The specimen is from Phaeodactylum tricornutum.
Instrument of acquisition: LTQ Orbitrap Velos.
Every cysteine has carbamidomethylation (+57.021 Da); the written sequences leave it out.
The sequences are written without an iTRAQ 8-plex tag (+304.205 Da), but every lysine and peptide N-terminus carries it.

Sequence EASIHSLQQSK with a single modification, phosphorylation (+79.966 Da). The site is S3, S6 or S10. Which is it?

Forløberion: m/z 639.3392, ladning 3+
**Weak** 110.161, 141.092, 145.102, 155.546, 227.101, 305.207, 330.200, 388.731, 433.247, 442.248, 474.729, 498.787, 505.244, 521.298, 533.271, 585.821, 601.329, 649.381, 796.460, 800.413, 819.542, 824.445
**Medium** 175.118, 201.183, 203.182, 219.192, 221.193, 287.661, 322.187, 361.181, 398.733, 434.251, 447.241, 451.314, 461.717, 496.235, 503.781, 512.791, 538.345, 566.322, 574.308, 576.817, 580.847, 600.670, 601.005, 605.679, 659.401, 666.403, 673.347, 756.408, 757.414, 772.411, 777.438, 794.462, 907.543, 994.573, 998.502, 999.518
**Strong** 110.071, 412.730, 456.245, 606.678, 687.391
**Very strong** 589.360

Agreement with b(5) 2+ at 461.717, y(7) 2+ at 566.322 and y(6) at 994.573 is found for S3 but not for S6. On the basis of y(2) at 538.345, y(4) at 794.462 and y(6) at 994.573, the site that fits is S3, not S10. It sits on S3: EAS[+79.9663]IHSLQQSK.

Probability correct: 99%
Ions assigned: 451.314 y(1), 538.345 y(2), 666.403 y(3), 794.462 y(4), 907.543 y(5), 994.573 y(6), 566.322 y(7) 2+, 434.251 b(1), 461.717 b(5) 2+, 649.381 y(3)-NH3, 777.438 y(4)-NH3, 388.731 y(4)-H2O 2+, 574.308 b(3)-H3PO4, 687.391 b(4)-H3PO4, 824.445 b(5)-H3PO4, 412.730 b(5)-H3PO4 2+, 456.245 b(6)-H3PO4 2+, 512.791 b(7)-H3PO4 2+, 576.817 b(8)-H3PO4 2+, 606.678 precursor-H3PO4 3+, 110.071 H immonium, 305.207 cleaved tag